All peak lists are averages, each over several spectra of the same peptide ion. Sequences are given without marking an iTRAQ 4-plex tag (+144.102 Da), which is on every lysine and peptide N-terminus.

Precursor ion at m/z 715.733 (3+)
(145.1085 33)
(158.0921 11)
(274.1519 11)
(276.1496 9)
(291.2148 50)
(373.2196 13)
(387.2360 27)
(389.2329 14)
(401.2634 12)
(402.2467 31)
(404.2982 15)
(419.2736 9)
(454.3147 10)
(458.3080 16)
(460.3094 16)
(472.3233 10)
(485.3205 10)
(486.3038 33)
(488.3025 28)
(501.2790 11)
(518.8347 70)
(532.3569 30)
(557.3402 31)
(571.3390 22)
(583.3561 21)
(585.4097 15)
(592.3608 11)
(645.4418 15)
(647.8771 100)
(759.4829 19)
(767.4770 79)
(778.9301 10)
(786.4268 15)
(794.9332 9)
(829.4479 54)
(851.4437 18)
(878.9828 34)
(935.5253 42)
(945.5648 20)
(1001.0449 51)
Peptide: MLVTFDEELRPLPVSVR (prob. 99%)
Mods: only the fixed ones | Molecular formula: C94[13C]3H161N24[15N]O27S | Theoretical neutral mass: 2144.1785 Da | Intensity explained: 58%
Fragment assignments: whole tag 145.1085, y(1)-NH3 158.0921, b(1) 276.1496, b(2) 389.2329, a(3) 460.3094, b(3) 488.3025, y(9)++ 518.8347, y(5) 557.3402, b(4)-H2O 571.3390, y(10)++ 583.3561, y(11)++ 647.8771, y(7) 767.4770, y(13)++ 778.9301, b(12)++ 794.9332, y(14)++ 829.4479, b(6) 851.4437, y(15)++ 878.9828, y(16)++ 935.5253

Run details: The sample was sourced from Plasmodium falciparum. Which fragmentation method? HCD.